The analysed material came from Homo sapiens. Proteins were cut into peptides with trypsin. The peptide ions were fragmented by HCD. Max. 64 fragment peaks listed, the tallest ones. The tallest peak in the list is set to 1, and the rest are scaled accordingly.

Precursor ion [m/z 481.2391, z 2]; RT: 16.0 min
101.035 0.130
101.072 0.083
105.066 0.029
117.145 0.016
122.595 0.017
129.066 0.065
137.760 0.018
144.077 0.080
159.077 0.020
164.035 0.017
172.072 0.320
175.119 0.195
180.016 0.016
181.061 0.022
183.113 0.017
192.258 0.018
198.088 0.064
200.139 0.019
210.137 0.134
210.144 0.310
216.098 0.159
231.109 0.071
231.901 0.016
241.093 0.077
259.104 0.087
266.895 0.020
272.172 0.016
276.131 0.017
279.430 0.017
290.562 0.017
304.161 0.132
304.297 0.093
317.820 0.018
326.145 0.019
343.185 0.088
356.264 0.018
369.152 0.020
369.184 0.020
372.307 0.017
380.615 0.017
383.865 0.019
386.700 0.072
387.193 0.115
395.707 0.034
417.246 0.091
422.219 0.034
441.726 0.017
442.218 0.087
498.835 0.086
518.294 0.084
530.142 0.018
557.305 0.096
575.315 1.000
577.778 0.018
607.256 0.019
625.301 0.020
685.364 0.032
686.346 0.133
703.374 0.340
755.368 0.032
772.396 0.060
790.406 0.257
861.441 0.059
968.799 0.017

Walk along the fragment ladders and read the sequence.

Precursor neutral mass is 960.464 Da (m/z 481.2391, charge state 2+).

y-ion series, C-terminus onward, starting at 19.018 (water plus a proton):
y1 175.119: +156.101 = R
y2 304.161: +129.042 = E
y3 417.246: +113.085 = L/I
y4 518.294: +101.048 = T
y5 575.315: +57.021 = G
y6 703.374: +128.059 = Q
y7 790.406: +87.032 = S
y8 861.441: +71.035 = A
What is left from the last y ion to MH+: 100.03 = G with the terminal +43.01

Series: b; read from: N-terminus; start: a proton (1.007):
b1 101.035: +100.028 = G with the terminal +43.01
b2 172.072: +71.037 = A
b3 259.104: +87.032 = S

This spectrum was matched to (carb)-GASQGTIER, which has a computed mass of 960.462 Da. Note that the steps do not separate L from I.

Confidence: 99%
Marked peaks: b1 101.035, imm Q 101.072, a2 144.077, internal AS 159.077, b2 172.072, y1 175.119, internal SQ-H2O 198.088, internal SQ 216.098, a3 231.109, b3-H2O 241.093, b3 259.104, y2 304.161, y6-H2O++ 343.185, b4-H2O 369.152, y7-H2O++ 386.700, y7-NH3++ 387.193, y7++ 395.707, y3 417.246, y8-H2O++ 422.219, y4 518.294, y5-H2O 557.305, y5 575.315, y6-H2O 685.364, y6-NH3 686.346, y6 703.374, y7-H2O 772.396, y7 790.406, y8 861.441